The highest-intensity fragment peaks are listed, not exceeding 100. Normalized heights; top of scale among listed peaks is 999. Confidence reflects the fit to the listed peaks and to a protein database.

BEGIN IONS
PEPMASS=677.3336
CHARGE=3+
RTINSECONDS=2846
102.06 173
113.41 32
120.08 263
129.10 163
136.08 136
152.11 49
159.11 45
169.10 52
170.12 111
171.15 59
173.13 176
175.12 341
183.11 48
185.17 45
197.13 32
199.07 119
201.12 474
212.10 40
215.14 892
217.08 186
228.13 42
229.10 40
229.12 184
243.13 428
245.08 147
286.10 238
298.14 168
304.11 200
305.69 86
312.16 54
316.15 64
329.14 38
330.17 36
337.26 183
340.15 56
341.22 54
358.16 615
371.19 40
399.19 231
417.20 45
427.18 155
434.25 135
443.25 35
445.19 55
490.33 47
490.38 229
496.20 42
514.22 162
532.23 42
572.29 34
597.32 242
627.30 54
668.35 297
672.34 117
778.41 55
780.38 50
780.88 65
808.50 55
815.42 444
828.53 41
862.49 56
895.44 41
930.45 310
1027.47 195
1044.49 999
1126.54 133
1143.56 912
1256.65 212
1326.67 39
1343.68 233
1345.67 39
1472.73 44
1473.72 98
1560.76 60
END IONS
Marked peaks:
y2++ 152.11
y3 434.25
y4 597.32
y5 668.35
y6 815.42
y7 930.45
y8 1044.49
y9 1143.56
y9++ 572.29
y10 1256.65
y11 1343.68
y11++ 672.34
y12 1472.73
y13++ 780.38
b2 243.13
b3 358.16
y1-H2O 129.10
y8-NH3 1027.47
y9-NH3 1126.54
y11-NH3 1326.67
b3-H2O 340.15
a2 215.14
a3 330.17
LSES internal 417.20
imm E 102.06
imm F 120.08
imm Y 136.08
y13++ isotope 780.88
Peptide: LEDLSESIVNDFAYMK(+27.99)K (favoured)

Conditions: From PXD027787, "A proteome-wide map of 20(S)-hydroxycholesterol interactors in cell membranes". Source organism: Mus musculus. Experimental condition: strain: NIH3T3; material: cell lysate; extract: biotinylated 20(S)-hydroxycholesterol probe pulldown. Enzyme: trypsin. The experiment used HCD for fragmentation.